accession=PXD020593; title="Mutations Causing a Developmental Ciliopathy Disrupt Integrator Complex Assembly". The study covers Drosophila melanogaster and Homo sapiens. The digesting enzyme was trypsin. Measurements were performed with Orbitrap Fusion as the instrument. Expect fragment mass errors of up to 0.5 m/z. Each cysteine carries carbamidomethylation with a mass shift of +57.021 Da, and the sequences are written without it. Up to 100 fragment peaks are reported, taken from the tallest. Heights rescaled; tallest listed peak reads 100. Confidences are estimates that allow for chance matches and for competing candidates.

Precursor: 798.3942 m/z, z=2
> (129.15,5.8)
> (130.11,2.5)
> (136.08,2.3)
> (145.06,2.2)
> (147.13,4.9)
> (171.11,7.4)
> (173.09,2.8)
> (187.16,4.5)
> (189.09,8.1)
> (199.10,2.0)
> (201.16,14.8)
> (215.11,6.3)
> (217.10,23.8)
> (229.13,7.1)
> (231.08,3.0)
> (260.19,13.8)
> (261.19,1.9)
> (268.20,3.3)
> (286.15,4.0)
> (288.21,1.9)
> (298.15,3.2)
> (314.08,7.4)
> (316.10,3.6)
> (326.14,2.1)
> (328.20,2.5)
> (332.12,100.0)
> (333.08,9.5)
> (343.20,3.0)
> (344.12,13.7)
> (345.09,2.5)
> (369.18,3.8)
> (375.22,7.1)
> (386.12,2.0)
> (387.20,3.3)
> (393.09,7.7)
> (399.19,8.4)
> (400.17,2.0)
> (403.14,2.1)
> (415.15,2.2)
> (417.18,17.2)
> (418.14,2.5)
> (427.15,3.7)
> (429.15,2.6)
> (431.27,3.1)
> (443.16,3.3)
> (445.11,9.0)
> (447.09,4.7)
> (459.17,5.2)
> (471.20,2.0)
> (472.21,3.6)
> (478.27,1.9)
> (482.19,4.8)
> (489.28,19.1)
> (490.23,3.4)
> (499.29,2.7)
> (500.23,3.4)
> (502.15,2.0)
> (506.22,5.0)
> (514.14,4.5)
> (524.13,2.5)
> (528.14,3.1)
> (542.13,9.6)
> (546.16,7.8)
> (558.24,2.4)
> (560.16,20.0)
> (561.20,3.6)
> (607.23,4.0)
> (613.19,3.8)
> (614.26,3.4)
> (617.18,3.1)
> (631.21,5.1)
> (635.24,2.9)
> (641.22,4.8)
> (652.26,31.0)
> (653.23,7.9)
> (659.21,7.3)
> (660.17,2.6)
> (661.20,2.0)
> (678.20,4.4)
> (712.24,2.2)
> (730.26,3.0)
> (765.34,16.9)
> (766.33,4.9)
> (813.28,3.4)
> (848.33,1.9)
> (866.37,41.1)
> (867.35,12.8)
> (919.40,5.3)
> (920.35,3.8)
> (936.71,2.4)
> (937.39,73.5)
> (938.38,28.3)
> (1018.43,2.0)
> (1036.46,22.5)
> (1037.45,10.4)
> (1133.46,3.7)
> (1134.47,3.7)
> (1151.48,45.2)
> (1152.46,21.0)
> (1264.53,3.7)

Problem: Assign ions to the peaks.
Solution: immonium Y 136.08, y1 147.13, a2 189.09, b2-H2O 199.10, b2 217.10, y2 260.19, b3-H2O 314.08, b3 332.12, y3 375.22, a4 417.18, b4-H2O 427.15, b4 445.11, y4-H2O 471.20, y4-NH3 472.21, y4 489.28, y4 13C 490.23, b5-H2O 542.13, b5 560.16, b5 13C 561.20, a6 631.21, y5-NH3 635.24, b6-H2O 641.22, y5 652.26, y5 13C 653.23, b6 659.21, b6 13C 660.17, b7-H2O 712.24, b7 730.26, y6 765.34, y6 13C 766.33, b8-H2O 813.28, y7-H2O 848.33, y7 866.37, y7 13C 867.35, y8-H2O 919.40, y8 937.39, y8 13C 938.38, y9-H2O 1018.43, y9 1036.46, y9 13C 1037.45, y10-H2O 1133.46, y10 1151.48, y10 13C 1152.46, y11 1264.53

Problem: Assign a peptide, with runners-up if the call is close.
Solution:
#1 TDDIDVATLYNDLK, almost certain

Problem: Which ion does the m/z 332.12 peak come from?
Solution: The m/z 332.12 peak is b3, meaning the first 3 residues (TDD), charge 1+.

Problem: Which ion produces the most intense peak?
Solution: m/z: 332.12 | Ion: b3 | Description: the first 3 residues (TDD), charge 1+

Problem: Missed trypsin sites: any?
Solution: None.